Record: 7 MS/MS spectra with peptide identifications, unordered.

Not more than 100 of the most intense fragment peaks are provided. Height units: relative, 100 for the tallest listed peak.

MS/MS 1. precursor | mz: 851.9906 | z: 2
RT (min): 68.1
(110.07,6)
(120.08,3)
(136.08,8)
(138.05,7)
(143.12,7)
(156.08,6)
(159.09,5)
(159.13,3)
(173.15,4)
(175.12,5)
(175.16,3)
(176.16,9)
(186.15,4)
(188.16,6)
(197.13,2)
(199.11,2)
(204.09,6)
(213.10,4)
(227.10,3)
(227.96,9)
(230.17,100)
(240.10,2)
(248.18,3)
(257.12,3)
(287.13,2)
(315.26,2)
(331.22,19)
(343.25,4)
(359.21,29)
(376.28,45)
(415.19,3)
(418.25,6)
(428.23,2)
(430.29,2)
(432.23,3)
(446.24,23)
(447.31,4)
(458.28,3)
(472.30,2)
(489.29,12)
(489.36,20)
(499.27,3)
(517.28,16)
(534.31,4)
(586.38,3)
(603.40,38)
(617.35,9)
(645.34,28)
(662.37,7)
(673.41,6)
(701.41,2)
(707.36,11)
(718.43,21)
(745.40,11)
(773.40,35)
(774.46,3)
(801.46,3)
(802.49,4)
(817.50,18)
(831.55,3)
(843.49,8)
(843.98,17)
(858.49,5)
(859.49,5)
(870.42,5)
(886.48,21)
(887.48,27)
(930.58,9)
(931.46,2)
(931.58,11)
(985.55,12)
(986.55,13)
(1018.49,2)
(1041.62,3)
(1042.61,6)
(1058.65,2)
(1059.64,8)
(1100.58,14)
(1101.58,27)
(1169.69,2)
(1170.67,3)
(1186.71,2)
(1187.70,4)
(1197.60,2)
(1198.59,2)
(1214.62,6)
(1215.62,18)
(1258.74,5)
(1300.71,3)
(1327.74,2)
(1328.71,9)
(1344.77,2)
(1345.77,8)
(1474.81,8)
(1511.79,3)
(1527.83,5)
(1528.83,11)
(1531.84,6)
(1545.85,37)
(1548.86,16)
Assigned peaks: 376.28 -> y1 +K[+229.1629], 489.36 -> y2 +L, 603.40 -> y3 +N, 718.43 -> y4 +D, 817.50 -> y5 +V, 930.58 -> y6 +L, 1058.65 -> y7 +Q, 1186.71 -> y8 +Q, 1344.77 -> y10 +SA, 359.21 -> b1 +[+229.1629]-E, 446.24 -> b2 +S, 517.28 -> b3 +A, 645.34 -> b4 +Q, 773.40 -> b5 +Q, 886.48 -> b6 +L, 985.55 -> b7 +V, 1100.58 -> b8 +D, 1214.62 -> b9 +N, 586.38 -> y3-NH3, 701.41 -> y4-NH3, 1041.62 -> y7-NH3, 1327.74 -> y10-NH3, 428.23 -> b2-H2O, 499.27 -> b3-H2O, 1197.60 -> b9-NH3, 331.22 -> a1, 418.25 -> a2, 489.29 -> a3, 617.35 -> a4, 745.40 -> a5, 858.49 -> a6, 257.12 -> int. QQ, 287.13 -> int. SAQ, 415.19 -> int. SAQQ, 230.17 -> tag ion, 986.55 -> b7 iso1, 1198.59 -> b9-NH3 iso1
Best match: [+229.1629]-ESAQQLVDNLK[+229.1629] (99%)
Monoisotopic mass: 1701.9667 Da; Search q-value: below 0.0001; Precursor neutral mass: 1701.967 Da

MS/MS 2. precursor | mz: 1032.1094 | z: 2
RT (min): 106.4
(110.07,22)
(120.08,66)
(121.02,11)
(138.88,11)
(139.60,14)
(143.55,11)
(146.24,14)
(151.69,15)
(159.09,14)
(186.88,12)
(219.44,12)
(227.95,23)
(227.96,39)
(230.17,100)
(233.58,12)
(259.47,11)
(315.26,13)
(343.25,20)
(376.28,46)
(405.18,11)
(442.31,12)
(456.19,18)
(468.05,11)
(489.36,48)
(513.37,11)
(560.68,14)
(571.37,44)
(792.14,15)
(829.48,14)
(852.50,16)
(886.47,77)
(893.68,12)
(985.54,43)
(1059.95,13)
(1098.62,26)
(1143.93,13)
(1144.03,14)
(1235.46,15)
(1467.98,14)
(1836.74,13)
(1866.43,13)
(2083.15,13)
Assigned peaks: 376.28 -> y1 +K[+229.1629], 489.36 -> y2 +L, 852.50 -> y5 +FTD, 343.25 -> b1 +[+229.1629]-L, 571.37 -> b3 +ID, 886.47 -> b6 +AED, 985.54 -> b7 +V, 1098.62 -> b8 +L, 315.26 -> a1, 120.08 -> imm F, 230.17 -> tag ion
Best match: [+229.1629]-LIDAEDVLIFTDLK[+229.1629] (99%)
Monoisotopic mass: 2062.1968 Da; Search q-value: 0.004; Precursor neutral mass: 2062.204 Da

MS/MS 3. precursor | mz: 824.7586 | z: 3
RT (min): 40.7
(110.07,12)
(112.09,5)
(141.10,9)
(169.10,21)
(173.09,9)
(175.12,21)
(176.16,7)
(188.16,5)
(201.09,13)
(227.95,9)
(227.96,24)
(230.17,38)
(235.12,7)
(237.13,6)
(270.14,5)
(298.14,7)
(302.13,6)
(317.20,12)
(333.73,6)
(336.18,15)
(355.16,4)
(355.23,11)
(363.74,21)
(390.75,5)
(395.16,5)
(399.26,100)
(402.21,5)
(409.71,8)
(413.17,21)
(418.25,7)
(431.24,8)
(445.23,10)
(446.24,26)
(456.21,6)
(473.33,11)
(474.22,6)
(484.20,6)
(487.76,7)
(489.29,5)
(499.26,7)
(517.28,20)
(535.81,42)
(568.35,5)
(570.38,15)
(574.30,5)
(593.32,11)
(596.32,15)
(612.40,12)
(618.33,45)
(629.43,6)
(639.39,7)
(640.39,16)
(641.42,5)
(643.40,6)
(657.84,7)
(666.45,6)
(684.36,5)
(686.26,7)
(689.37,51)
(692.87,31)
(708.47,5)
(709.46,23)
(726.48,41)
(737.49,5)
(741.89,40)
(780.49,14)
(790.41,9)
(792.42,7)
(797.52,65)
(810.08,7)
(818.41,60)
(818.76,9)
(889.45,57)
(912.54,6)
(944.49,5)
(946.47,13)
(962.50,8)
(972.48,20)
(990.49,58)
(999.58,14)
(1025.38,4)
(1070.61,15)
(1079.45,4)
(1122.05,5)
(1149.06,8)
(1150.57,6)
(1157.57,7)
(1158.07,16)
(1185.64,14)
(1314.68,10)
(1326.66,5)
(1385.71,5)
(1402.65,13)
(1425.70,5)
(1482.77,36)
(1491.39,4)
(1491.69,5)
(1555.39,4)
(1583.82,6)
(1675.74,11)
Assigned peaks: 175.12 -> y1 +R, 629.43 -> y3 +PK[+229.1629], 726.48 -> y4 +P, 363.74 -> y4 2+, 797.52 -> y5 +A, 399.26 -> y5 2+, 912.54 -> y6 +D, 999.58 -> y7 +S, 1070.61 -> y8 +A, 535.81 -> y8 2+, 1185.64 -> y9 +D, 593.32 -> y9 2+, 1314.68 -> y10 +E, 657.84 -> y10 2+, 1385.71 -> y11 +A, 1482.77 -> y12 +P, 741.89 -> y12 2+, 1583.82 -> y13 +T, 792.42 -> y13 2+, 317.20 -> b1 +[+229.1629]-S, 446.24 -> b2 +E, 517.28 -> b3 +A, 618.33 -> b4 +T, 689.37 -> b5 +A, 818.41 -> b6 +E, 889.45 -> b7 +A, 990.49 -> b8 +T, 1402.65 -> b12, 1675.74 -> b15 +ASD, 612.40 -> y3-NH3, 708.47 -> y4-H2O, 709.46 -> y4-NH3, 355.23 -> y4-NH3 2+, 780.49 -> y5-NH3, 390.75 -> y5-NH3 2+, 684.36 -> y11-H2O 2+, 972.48 -> b8-H2O, 418.25 -> a2, 489.29 -> a3, 790.41 -> a6, 962.50 -> a8, 818.76 -> precursor-H2O 3+, 141.10 -> int. PA-CO, 169.10 -> int. PA, 173.09 -> int. AT, 201.09 -> int. EA, 270.14 -> int. ATP, 298.14 -> int. PAE, 302.13 -> int. EAT, 413.17 -> int. PAED, 484.20 -> int. PAEDA, 112.09 -> imm R-NH3, 230.17 -> tag ion
Best match: [+229.1629]-SEATAEATPAEDASDAPPK[+229.1629]R (99%)
Monoisotopic mass: 2471.2546 Da; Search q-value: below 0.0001; Precursor neutral mass: 2471.254 Da

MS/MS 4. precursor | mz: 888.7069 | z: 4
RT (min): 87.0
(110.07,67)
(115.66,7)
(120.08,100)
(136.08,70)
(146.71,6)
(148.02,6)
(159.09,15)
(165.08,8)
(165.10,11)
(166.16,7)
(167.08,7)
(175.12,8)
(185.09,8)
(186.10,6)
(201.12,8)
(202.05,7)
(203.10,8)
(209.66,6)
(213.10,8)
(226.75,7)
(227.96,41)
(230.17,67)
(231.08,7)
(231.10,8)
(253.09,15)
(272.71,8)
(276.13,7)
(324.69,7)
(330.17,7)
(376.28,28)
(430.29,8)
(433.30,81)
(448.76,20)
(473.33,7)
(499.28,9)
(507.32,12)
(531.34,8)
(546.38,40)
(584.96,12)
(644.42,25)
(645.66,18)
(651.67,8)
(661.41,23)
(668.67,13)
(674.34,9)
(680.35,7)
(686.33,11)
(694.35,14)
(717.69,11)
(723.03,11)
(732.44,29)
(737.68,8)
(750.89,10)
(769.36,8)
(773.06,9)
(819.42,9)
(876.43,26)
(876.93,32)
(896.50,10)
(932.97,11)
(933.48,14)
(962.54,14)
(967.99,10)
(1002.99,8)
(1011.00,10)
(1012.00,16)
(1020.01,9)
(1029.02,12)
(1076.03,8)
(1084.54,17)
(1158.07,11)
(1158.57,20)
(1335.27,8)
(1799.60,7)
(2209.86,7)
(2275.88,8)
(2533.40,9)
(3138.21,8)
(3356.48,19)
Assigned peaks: 376.28 -> y1 +K[+229.1629], 433.30 -> y2 +G, 546.38 -> y3 +I, 661.41 -> y4 +D, 732.44 -> y5 +A, 962.54 -> y7 +TE, 430.29 -> b2 +[+229.1629]-SI, 531.34 -> b3 +T, 644.42 -> b4 +L, 896.50 -> b6 +HD, 448.76 -> b6 2+, 499.28 -> b7 2+ +T, 876.43 -> b14 2+, 932.97 -> b15 2+ +L, 1020.01 -> b17 2+ +SS, 680.35 -> b17 3+, 723.03 -> b18 3+ +Q, 1011.00 -> b17-H2O 2+, 201.12 -> int. LS, 203.10 -> int. TE-CO, 231.10 -> int. TE, 253.09 -> int. HD, 276.13 -> int. QF, 110.07 -> imm H, 120.08 -> imm F, 136.08 -> imm Y, 230.17 -> tag ion, 876.93 -> b14 2+ iso1, 933.48 -> b15 2+ iso1
Best match: [+229.1629]-SITLHDTATC[+57.0215]GLHDLSSQFYLTEADIGK[+229.1629] (99%)
Monoisotopic mass: 3550.8019 Da; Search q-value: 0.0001; Precursor neutral mass: 3550.798 Da

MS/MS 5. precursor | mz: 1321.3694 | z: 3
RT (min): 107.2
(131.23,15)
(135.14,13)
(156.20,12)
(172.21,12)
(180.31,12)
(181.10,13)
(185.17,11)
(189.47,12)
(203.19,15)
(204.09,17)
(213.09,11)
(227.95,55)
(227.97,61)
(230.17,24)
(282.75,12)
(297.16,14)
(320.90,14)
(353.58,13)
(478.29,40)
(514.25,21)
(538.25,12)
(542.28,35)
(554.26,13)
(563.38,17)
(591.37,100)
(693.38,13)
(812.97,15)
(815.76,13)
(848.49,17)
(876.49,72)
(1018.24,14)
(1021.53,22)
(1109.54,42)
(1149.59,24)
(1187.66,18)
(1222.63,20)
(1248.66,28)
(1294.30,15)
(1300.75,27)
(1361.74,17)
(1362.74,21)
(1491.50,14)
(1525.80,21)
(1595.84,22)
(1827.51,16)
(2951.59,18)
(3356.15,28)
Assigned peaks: 1021.53 -> y8, 1149.59 -> y9 +Q, 1248.66 -> y10 +V, 1361.74 -> y11 +L, 1595.84 -> y13 +AY, 478.29 -> b2 +[+229.1629]-TF, 591.37 -> b3 +I, 876.49 -> b6 +PGM, 1187.66 -> b9 +PTI, 1300.75 -> b10 +L, 563.38 -> a3, 848.49 -> a6, 297.16 -> int. PAQ, 514.25 -> int. PSTLD, 554.26 -> int. PAQQE, 230.17 -> tag ion, 1362.74 -> y11 iso1
Best match: [+229.1629]-TFIPGMPTILPSTLDPAQQEAYLVQFQIEEISR (90%)
Monoisotopic mass: 3961.0750 Da; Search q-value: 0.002; Precursor neutral mass: 3961.086 Da

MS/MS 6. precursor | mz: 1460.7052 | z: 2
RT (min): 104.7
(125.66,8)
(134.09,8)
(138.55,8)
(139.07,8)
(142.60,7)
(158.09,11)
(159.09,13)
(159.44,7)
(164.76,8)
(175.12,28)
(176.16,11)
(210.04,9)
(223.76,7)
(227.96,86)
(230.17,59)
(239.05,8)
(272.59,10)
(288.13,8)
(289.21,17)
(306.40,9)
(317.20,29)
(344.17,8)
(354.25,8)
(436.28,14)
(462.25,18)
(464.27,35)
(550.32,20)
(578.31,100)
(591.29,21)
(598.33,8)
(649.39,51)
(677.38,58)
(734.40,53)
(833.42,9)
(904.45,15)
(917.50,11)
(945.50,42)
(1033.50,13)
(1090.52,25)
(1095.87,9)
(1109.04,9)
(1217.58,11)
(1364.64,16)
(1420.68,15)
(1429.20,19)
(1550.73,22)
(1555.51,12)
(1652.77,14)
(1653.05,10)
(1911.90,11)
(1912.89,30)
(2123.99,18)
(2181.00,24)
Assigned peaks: 175.12 -> y1 +R, 462.25 -> y3 +TW, 591.29 -> y4 +E, 833.42 -> y6 +LE, 904.45 -> y7 +A, 1033.50 -> y8 +E, 317.20 -> b1 +[+229.1629]-S, 464.27 -> b2 +F, 578.31 -> b3 +N, 677.38 -> b4 +V, 734.40 -> b5 +G, 945.50 -> b7 +PN, 158.09 -> y1-NH3, 344.17 -> y2-NH3, 1217.58 -> y10-CH4SO, 1364.64 -> y11-CH4SO, 1550.73 -> y12-CH4SO, 1911.90 -> y15-CH4SO, 289.21 -> a1, 436.28 -> a2, 550.32 -> a3, 649.39 -> a4, 917.50 -> a7, 288.13 -> int. TW, 159.09 -> imm W, 230.17 -> tag ion
Best match: [+229.1629]-SFNVGPNPYTWFTM[+15.9949]EALEETWR (90%)
Monoisotopic mass: 2919.3741 Da; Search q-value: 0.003; Precursor neutral mass: 2919.396 Da

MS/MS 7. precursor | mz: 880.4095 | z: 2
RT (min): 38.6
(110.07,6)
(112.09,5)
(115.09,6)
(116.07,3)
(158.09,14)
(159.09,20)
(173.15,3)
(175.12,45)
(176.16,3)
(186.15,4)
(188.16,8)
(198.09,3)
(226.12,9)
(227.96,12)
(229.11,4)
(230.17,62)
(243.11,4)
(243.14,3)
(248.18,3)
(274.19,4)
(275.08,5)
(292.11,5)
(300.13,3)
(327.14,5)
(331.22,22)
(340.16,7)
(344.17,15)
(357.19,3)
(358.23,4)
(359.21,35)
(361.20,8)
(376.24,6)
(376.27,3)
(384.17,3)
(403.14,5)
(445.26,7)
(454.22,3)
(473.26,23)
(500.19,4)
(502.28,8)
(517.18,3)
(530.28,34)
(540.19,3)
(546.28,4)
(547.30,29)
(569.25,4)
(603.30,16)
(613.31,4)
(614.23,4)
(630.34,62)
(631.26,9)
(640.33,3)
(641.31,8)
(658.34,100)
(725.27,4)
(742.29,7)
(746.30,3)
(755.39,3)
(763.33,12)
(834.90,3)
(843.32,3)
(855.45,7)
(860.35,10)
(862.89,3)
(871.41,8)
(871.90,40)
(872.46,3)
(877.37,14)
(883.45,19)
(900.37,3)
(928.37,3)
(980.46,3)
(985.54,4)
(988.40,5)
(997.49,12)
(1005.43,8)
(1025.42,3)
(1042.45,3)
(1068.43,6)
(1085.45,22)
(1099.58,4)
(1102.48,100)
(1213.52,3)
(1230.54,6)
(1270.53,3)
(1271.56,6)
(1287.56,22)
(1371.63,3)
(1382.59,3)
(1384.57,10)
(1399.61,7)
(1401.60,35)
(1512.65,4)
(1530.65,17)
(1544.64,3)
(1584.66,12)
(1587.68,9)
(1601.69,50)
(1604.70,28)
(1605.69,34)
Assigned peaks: 175.12 -> y1 +R, 361.20 -> y2 +W, 546.28 -> y4 +GQ, 603.30 -> y5 +G, 763.33 -> y6 +C[+57.0215], 877.37 -> y7 +N, 1005.43 -> y8 +Q, 1102.48 -> y9 +P, 1230.54 -> y10 +Q, 1287.56 -> y11 +G, 1401.60 -> y12 +N, 359.21 -> b1 +[+229.1629]-E, 473.26 -> b2 +N, 530.28 -> b3 +G, 658.34 -> b4 +Q, 755.39 -> b5 +P, 883.45 -> b6 +Q, 997.49 -> b7 +N, 1271.56 -> b10 +C[+57.0215]GG, 1399.61 -> b11 +Q, 158.09 -> y1-NH3, 344.17 -> y2-NH3, 746.30 -> y6-NH3, 860.35 -> y7-NH3, 988.40 -> y8-NH3, 1085.45 -> y9-NH3, 1213.52 -> y10-NH3, 1270.53 -> y11-NH3, 1384.57 -> y12-NH3, 640.33 -> b4-H2O, 641.31 -> b4-NH3, 980.46 -> b7-NH3, 1382.59 -> b11-NH3, 331.22 -> a1, 445.26 -> a2, 502.28 -> a3, 630.34 -> a4, 855.45 -> a6, 1371.63 -> a11, 871.41 -> precursor-H2O 2+, 871.90 -> precursor-NH3 2+, 226.12 -> int. QP, 243.11 -> int. QN, 275.08 -> int. NC[+57.0215], 300.13 -> int. NGQ, 340.16 -> int. PQN, 403.14 -> int. QNC[+57.0215], 500.19 -> int. PQNC[+57.0215], 614.23 -> int. PQNC[+57.0215]GG, 112.09 -> imm R-NH3, 159.09 -> imm W, 230.17 -> tag ion
Best match: [+229.1629]-ENGQPQNC[+57.0215]GGQWR (99%)
Monoisotopic mass: 1758.8059 Da; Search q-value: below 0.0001; Precursor neutral mass: 1758.804 Da

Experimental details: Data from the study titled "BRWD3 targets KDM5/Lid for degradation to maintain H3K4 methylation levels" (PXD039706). Material from Drosophila melanogaster was analysed. Sample details: material: embryos; time: 18-24 h after egg laying; extract: anti-HA immunoprecipitation; mixed conditions: BRWD3-HA IP and Oregon-R control IP, 3 replicates each. Digestion of the proteins employed trypsin. Tandem mass spectra were obtained on Orbitrap Fusion by means of HCD fragmentation.